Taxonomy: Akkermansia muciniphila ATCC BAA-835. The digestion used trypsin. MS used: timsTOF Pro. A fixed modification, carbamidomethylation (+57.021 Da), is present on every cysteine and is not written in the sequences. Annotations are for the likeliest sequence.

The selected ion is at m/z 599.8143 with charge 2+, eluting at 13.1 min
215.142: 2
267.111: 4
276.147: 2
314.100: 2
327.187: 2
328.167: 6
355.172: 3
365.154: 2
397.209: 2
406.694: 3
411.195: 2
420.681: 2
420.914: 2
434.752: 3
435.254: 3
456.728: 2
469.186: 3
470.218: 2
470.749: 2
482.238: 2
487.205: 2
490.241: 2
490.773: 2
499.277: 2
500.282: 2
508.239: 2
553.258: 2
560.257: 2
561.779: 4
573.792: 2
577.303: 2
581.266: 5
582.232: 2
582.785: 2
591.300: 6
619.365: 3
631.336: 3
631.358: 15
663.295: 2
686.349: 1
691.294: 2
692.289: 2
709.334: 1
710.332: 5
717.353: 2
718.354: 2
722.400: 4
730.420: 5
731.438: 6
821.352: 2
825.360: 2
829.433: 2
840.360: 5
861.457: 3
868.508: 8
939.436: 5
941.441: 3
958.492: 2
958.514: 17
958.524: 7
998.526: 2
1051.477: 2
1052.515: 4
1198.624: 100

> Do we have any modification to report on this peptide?
The answer is no.

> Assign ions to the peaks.
731.438 -> y6 | 868.508 -> y7 | 434.752 -> y7²⁺ | 499.277 -> y8²⁺ | 581.266 -> b5 | 709.334 -> b6 | 355.172 -> b6²⁺ | 840.360 -> b7 | 420.681 -> b7²⁺ | 939.436 -> b8 | 470.218 -> b8²⁺ | 1052.515 -> b9 | 490.773 -> y8-NH3²⁺ | 314.100 -> b3-NH3 | 692.289 -> b6-NH3 | 591.300 -> parent-NH3²⁺ | 1198.624 -> parent | 435.254 -> y7²⁺+i

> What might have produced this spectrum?
SNEHLQMVLK, 0.99

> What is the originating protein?
Ankyrin (Amuc_1548, B2ULI2), residues 428 to 437.

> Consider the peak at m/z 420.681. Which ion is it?
Peak at m/z 420.681, assigned b7²⁺: the first 7 residues (SNEHLQM), charge 2+.

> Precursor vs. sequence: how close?
From the calculated m/z, 599.8161, an error of -3.0 ppm follows.

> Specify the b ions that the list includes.
b5, b6, b7, b8 and b9.